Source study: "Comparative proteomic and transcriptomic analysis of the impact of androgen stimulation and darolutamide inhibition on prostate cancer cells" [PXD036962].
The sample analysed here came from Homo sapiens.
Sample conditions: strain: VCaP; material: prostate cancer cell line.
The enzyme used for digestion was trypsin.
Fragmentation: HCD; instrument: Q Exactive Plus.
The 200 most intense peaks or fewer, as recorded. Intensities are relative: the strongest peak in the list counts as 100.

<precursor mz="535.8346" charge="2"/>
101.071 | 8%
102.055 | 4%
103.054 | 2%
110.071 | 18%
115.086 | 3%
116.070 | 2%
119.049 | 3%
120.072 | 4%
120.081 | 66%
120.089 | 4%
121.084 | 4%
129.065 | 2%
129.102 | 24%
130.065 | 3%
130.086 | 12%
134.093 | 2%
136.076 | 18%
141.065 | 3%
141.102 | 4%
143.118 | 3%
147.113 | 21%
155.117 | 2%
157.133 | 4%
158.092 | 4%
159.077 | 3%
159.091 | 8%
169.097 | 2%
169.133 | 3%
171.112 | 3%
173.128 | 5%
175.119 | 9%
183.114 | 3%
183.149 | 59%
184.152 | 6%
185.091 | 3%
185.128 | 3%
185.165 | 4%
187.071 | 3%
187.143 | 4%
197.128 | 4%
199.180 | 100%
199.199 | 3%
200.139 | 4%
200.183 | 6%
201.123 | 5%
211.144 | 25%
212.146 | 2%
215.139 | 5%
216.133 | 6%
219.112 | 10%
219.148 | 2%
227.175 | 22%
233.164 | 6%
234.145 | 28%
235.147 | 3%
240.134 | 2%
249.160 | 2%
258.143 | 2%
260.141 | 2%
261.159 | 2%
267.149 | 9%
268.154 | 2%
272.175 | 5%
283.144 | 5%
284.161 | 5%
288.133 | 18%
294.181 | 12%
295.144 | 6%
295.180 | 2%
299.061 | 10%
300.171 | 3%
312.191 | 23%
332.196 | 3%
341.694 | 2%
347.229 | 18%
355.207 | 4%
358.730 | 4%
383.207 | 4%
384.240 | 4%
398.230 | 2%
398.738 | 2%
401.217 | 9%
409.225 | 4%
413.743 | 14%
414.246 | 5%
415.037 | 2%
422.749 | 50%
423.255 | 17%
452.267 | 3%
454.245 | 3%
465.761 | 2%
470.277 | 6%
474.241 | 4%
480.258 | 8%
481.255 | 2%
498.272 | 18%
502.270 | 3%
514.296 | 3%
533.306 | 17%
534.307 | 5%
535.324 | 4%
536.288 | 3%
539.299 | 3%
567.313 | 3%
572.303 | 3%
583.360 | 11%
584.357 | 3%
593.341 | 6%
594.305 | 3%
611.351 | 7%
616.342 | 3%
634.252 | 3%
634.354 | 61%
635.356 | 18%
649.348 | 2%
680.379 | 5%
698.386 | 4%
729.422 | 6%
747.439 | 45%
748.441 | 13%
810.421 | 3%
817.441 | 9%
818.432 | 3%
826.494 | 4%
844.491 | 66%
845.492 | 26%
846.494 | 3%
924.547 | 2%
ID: LLPLTWLSK [99%]
Modified residues: none | Monoisotopic mass: 1069.6536 Da | Error: +1.0 ppm | Share of listed intensity explained: 67% | Bonds covered: 7 of 8 | Protein match: NADH-ubiquinone oxidoreductase chain 4 (MT-ND4, P03905) | Taxon: Homo sapiens | Observed mass: 1069.655 Da | Peptide ends: one end was not made by the enzyme
Identified fragments:
mz,ion
199.180,a2
844.491,y7
634.354,y5
183.149,int LP-CO
422.749,y7 2+
747.439,y6
234.145,y2
845.492,y7 13C
211.144,int LP
129.102,y1-H2O
312.191,int PLT
227.175,b2
147.113,y1
288.133,int TW
635.356,y5 13C
347.229,y3
498.272,int PLTW
423.255,y7 2+ 13C
533.306,y4
413.743,y7-H2O 2+
748.441,y6 13C
130.086,y1-NH3
294.181,int PLT-H2O
401.217,int LTW
159.091,Imm-W
611.351,int PLTWL
184.152,int LP-CO 13C
200.183,a2 13C
216.133,y2-H2O
729.422,y6-H2O
534.307,y4 13C
414.246,y7-H2O 2+ 13C
173.128,int LS-CO
215.139,int LT
272.175,int WL-CO
201.123,int LS
197.128,int LT-H2O
383.207,int LTW-H2O
698.386,int PLTWLS
187.143,int LT-CO
183.114,int LS-H2O
616.342,y5-H2O
235.147,y2 13C
846.494,y7 13C2
300.171,int WL
212.146,int LP 13C
260.141,int TW-CO
924.547,b8